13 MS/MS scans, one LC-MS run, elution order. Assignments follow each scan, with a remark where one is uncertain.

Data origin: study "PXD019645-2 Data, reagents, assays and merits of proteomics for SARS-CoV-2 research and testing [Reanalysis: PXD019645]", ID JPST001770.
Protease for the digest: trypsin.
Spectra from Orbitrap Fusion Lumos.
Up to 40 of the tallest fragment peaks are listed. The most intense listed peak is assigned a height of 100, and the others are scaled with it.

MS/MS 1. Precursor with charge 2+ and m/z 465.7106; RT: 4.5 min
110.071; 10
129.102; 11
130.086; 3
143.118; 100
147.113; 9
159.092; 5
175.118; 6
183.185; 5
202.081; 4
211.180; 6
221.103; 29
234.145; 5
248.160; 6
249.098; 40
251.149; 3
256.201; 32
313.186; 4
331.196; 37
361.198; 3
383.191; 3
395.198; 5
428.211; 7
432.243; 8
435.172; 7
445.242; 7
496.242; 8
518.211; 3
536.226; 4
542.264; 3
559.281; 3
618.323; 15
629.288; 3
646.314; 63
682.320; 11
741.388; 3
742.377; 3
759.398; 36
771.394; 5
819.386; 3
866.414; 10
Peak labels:
  147.11 y_1 +K
  248.16 y_2 +T
  395.20 y_3 +M[Oxidation]
  496.24 y_4 +T
  682.32 y_5 +W
  819.39 y_6 +H
  249.10 b_2 +[Gln->pyro-Glu]-QH
  435.17 b_3 +W
  536.23 b_4 +T
  129.10 y_1-18
  130.09 y_1-17
  331.20 y_3-64
  432.24 y_4-64
  618.32 y_5-64
  518.21 b_4-18
  221.10 a_2
  110.07 imm H
  159.09 imm W
Rank 1: [Gln->pyro-Glu]-QHWTM[Oxidation]TK (99%)

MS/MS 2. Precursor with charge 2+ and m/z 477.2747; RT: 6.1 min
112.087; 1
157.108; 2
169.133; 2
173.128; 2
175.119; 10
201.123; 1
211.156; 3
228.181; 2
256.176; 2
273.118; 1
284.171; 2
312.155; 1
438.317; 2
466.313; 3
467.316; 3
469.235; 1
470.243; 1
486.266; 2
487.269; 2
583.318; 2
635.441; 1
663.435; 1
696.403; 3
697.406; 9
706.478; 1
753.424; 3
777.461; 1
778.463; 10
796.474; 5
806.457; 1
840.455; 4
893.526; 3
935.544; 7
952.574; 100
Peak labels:
  284.17 y_2 +HK
  583.32 y_5 +ALD
  696.40 y_6 +L
  753.42 y_7 +G
  840.46 y_8 +S
  201.12 b_2 +LS
  173.13 a_2
Rank 1: LSGLALDHK (90%)

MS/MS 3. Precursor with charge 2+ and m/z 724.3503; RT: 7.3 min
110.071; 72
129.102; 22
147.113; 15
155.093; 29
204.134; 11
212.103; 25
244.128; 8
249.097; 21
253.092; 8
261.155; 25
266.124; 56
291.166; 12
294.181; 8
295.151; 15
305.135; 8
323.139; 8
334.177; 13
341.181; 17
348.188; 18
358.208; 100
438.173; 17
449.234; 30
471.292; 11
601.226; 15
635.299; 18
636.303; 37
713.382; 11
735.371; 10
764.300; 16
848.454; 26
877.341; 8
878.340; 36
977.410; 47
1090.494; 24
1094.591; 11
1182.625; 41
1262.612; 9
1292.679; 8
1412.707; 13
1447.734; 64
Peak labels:
  147.11 y_1 +K
  261.16 y_2 +N
  358.21 y_3 +P
  471.29 y_4 +L
  1262.61 y_10
  438.17 b_5
  764.30 b_7 +YY
  878.34 b_8 +N
  977.41 b_9 +V
  1090.49 b_10 +L
  129.10 y_1-18
  244.13 y_2-17
  341.18 y_3-17
  305.14 b_4-18
  212.10 internal PN
  253.09 internal HD
  266.12 internal GAH
  110.07 imm H
Rank 1: GGAHDYYNVLPNK (99%)

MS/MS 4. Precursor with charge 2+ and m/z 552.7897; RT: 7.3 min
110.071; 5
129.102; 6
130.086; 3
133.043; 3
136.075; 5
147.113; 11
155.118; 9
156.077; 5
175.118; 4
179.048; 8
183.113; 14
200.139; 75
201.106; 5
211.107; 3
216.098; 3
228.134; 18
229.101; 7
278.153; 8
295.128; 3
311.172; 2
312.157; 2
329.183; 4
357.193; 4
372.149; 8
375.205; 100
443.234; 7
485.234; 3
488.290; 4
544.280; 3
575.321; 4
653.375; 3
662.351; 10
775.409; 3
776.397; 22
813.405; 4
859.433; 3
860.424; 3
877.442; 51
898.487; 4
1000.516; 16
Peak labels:
  147.11 y_1 +K
  278.15 y_2 +M
  375.21 y_3 +P
  488.29 y_4 +I
  575.32 y_5 +S
  662.35 y_6 +S
  776.40 y_7 +N
  877.44 y_8 +T
  228.13 b_2 +NL
  329.18 b_3 +T
  129.10 y_1-18
  130.09 y_1-17
  357.19 y_3-18
  859.43 y_8-18
  860.42 y_8-17
  211.11 b_2-17
  311.17 b_3-18
  312.16 b_3-17
  200.14 a_2
  544.28 parent-17(2+)
  201.11 internal PM-28
  216.10 internal TN
  229.10 internal PM
Rank 1: NLTNSSIPMK (99%)

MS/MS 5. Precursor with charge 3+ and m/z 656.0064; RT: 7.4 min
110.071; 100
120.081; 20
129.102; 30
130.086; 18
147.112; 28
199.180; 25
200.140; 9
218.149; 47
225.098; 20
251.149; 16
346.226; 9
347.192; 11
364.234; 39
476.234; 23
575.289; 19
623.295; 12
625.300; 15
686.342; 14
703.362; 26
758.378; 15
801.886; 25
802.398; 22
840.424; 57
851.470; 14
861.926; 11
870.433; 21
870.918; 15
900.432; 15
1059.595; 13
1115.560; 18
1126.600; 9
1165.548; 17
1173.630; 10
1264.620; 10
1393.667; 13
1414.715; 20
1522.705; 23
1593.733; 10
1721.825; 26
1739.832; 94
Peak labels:
  147.11 y_1 +K
  218.15 y_2 +A
  347.19 y_3 +E
  476.23 y_4 +E
  703.36 y_6 +QV
  840.42 y_7 +H
  1115.56 y_9 +FQ
  1414.72 y_12 +GLE
  758.38 y_13(2+) +T
  801.89 y_14(2+) +S
  1739.83 y_15 +H
  870.43 y_15(2+)
  364.23 b_3 +ILH
  851.47 b_8
  1126.60 b_10 +FQ
  129.10 y_1-18
  130.09 y_1-17
  200.14 y_2-18
  686.34 y_6-17
  1721.83 y_15-18
  346.23 b_3-18
  199.18 a_2
  225.10 internal HS
  251.15 internal LH
  110.07 imm H
  120.08 imm F
Rank 1: ILHSTGLEFQHQVEEAK (99%)

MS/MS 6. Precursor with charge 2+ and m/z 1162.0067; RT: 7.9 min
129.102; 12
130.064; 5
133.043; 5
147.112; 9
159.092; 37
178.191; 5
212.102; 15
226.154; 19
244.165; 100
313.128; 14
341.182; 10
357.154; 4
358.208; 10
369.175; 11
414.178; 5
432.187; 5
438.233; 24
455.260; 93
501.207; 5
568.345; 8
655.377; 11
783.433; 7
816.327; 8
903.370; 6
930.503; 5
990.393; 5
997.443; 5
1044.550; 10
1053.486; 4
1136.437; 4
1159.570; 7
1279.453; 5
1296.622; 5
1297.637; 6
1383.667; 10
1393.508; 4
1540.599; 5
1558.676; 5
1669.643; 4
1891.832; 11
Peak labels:
  147.11 y_1 +K
  244.17 y_2 +P
  358.21 y_3 +N
  455.26 y_4 +P
  568.35 y_5 +L
  655.38 y_6 +S
  783.43 y_7 +Q
  930.50 y_8 +F
  1044.55 y_9 +N
  1159.57 y_10 +D
  1296.62 y_11 +H
  1383.67 y_12 +S
  1891.83 y_17
  432.19 b_4
  1279.45 b_12
  1393.51 b_13 +N
  129.10 y_1-18
  226.15 y_2-18
  341.18 y_3-17
  438.23 y_4-17
  313.13 b_3-18
  414.18 b_4-18
  501.21 b_5-18
  212.10 internal PN
  133.04 imm C(cam)
  159.09 imm W
Rank 1: GSWTSC[Carbamidomethyl]SSSSHDNFQSLPNPK (99%)

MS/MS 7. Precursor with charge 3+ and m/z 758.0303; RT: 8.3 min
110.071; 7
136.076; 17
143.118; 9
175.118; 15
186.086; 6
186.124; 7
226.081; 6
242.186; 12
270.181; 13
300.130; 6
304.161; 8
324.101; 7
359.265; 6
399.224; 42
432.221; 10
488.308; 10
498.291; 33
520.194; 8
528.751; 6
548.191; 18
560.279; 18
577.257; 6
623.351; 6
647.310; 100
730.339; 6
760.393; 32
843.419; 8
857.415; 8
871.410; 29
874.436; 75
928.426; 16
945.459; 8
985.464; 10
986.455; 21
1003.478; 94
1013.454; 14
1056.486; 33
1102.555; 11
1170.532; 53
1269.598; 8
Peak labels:
  175.12 y_1 +R
  304.16 y_2 +E
  432.22 y_3 +Q
  560.28 y_4 +Q
  647.31 y_5 +S
  760.39 y_6 +I
  874.44 y_7 +N
  1003.48 y_8 +E
  1102.56 y_9 +V
  324.10 b_2 +YC[Carbamidomethyl]
  548.19 b_4 +SH
  871.41 b_7 +PLL
  928.43 b_8 +G
  1056.49 b_9 +Q
  528.75 b_9(2+)
  1170.53 b_10 +N
  1269.60 b_11 +V
  857.42 y_7-17
  985.46 y_8-18
  986.46 y_8-17
  577.26 b_10-17(2+)
  520.19 a_4
  843.42 a_7
  186.09 internal GQ
  300.13 internal GQN
  623.35 internal PLLGQN
  110.07 imm H
  136.08 imm Y
Rank 1: YC[Carbamidomethyl]SHPLLGQNVENISQQER (99%)

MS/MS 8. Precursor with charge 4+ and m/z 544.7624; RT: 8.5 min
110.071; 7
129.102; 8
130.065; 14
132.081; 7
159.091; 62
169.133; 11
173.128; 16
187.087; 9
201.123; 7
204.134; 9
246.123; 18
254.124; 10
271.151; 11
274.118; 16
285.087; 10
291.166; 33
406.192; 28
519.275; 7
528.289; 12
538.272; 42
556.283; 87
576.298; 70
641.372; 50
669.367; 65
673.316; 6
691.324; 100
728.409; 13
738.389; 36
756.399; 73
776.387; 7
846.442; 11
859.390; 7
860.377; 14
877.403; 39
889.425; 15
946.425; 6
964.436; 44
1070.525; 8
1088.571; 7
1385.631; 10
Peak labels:
  1385.63 y_11
  169.13 a_2
  110.07 imm H
  159.09 imm W
Rank 1: PVQLSEHPEWNESMHSLR (60%)

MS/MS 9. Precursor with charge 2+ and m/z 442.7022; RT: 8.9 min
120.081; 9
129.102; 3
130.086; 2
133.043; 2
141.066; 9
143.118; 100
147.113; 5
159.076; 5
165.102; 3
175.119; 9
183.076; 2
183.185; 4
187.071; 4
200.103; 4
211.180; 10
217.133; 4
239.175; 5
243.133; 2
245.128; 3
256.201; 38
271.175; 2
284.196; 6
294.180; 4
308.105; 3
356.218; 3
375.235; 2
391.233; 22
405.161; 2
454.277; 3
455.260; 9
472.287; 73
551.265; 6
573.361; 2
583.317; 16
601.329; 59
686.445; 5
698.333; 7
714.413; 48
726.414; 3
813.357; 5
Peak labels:
  147.11 y_1 +K
  294.18 y_2 +F
  391.23 y_3 +P
  551.27 y_4 +C[Carbamidomethyl]
  698.33 y_5 +F
  813.36 y_6 +D
  187.07 b_2 +AD
  129.10 y_1-18
  130.09 y_1-17
  159.08 a_2
  120.08 imm F
  133.04 imm C(cam)
Rank 1: ADFC[Carbamidomethyl]PFK (90%)

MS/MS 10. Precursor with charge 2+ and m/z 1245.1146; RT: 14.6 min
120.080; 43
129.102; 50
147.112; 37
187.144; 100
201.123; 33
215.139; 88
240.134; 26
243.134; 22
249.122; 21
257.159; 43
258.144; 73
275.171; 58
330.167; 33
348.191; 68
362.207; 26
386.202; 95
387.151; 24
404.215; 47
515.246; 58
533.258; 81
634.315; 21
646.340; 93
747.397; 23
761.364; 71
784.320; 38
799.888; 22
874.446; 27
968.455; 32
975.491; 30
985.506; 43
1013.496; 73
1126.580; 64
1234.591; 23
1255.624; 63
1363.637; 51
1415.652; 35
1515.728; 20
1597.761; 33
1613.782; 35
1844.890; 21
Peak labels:
  147.11 y_1 +K
  275.17 y_2 +Q
  404.22 y_3 +E
  533.26 y_4 +E
  646.34 y_5 +I
  761.36 y_6 +D
  874.45 y_7 +L
  975.49 y_8 +T
  1234.59 y_10 +C[Carbamidomethyl]V
  1363.64 y_11 +E
  1613.78 y_13 +HL
  215.14 b_2 +TL
  362.21 b_3 +F
  634.32 b_6 +TGN
  747.40 b_7 +L
  1013.50 b_9 +EH
  1126.58 b_10 +L
  1255.62 b_11 +E
  1415.65 b_12 +C[Carbamidomethyl]
  129.10 y_1-18
  257.16 y_2-18
  258.14 y_2-17
  386.20 y_3-18
  515.25 y_4-18
  1597.76 b_14-18
  799.89 b_14-17(2+)
  187.14 a_2
  985.51 a_9
  201.12 internal VT
  243.13 internal LE
  249.12 internal FT
  330.17 internal TLD
  387.15 internal EEQ
  120.08 imm F
Rank 1: TLFTGNLEHLEC[Carbamidomethyl]VTLDIEEQK (99%)

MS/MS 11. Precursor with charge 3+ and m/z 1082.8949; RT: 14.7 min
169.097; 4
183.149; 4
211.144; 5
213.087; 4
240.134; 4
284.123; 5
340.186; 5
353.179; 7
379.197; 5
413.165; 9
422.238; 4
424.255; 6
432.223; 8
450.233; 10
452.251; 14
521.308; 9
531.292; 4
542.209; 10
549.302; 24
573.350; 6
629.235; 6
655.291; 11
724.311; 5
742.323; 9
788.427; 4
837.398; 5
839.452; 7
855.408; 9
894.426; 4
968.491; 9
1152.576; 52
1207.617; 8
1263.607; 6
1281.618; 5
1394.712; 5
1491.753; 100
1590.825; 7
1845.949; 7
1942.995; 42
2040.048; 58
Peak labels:
  573.35 y_4
  839.45 y_6 +HE
  1152.58 y_9 +PSE
  1281.62 y_10 +E
  1394.71 y_11 +L
  1491.75 y_12 +P
  1590.83 y_13 +V
  1845.95 y_16 +PSA
  1943.00 y_17 +P
  2040.05 y_18 +P
  855.41 b_8
  968.49 b_9 +L
  1207.62 b_12 +PAA
  1263.61 y_10-18
  837.40 b_8-18
  169.10 internal PA
  183.15 internal LP-28
  211.14 internal LP
  213.09 internal PD
  240.13 internal PAA
  284.12 internal PDA
  340.19 internal ELP
  353.18 internal PPSA
  379.20 internal PPPS
  413.17 internal PDAE
  450.23 internal PPPSA
  452.25 internal PPSAV
  531.29 internal PAAPPP
  542.21 internal PDAEE
  549.30 internal PPPSAV
  655.29 internal PDAEEL
Rank 1: LLSPDAEELPAAPPPSAVPLEPSEHEWLVR (90%)

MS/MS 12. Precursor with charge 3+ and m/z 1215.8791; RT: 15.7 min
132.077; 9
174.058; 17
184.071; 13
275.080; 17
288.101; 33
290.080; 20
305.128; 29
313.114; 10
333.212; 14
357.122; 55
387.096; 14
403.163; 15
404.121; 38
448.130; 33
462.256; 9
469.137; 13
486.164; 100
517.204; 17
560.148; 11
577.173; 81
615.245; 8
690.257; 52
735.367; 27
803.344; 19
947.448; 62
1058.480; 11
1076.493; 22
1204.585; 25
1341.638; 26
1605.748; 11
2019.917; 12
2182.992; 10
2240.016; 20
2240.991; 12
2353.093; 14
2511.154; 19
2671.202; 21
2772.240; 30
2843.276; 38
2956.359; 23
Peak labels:
  333.21 y_3 +SVK
  462.26 y_4 +E
  735.37 y_6 +C[Carbamidomethyl]L
  947.45 y_8 +PD
  1076.49 y_9 +E
  1204.59 y_10 +K
  1341.64 y_11 +H
  1605.75 y_13 +TY
  2019.92 y_17
  2182.99 y_18 +Y
  2240.02 y_19 +G
  2353.09 y_20 +L
  2511.15 y_22 +SA
  2671.20 y_23 +C[Carbamidomethyl]
  2772.24 y_24 +T
  2843.28 y_25 +A
  2956.36 y_26 +L
  174.06 b_1 +[Acetyl]-M
  288.10 b_2 +N
  448.13 b_3 +C[Carbamidomethyl]
  577.17 b_4 +E
  690.26 b_5 +L
  803.34 b_6 +L
  1058.48 y_9-18
  560.15 b_4-17
  275.08 internal NC[Carbamidomethyl]
  290.08 internal C[Carbamidomethyl]E
  403.16 internal C[Carbamidomethyl]EL
  404.12 internal NC[Carbamidomethyl]E
  517.20 internal NC[Carbamidomethyl]EL
  615.25 internal PDC[Carbamidomethyl]LE
Rank 1: [Acetyl]-MNC[Carbamidomethyl]ELLATC[Carbamidomethyl]SALGYLEGDTYHKEPDC[Carbamidomethyl]LESVK (99%)

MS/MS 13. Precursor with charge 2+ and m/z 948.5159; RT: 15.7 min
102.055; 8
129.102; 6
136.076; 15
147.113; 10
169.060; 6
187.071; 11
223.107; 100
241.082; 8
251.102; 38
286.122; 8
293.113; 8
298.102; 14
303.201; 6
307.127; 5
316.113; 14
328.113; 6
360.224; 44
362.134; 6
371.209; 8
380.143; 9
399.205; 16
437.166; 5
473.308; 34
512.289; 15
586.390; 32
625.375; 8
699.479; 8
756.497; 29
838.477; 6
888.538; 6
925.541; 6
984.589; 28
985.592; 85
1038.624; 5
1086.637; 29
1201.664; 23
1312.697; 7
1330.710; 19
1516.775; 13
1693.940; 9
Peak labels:
  147.11 y_1 +K
  925.54 y_9
  1038.62 y_10 +I
  1693.94 y_16
  129.10 y_1-18
  838.48 y_16-18(2+)
  102.06 imm E
Rank 1: MAPSLTQEILSHLGLASK (60%)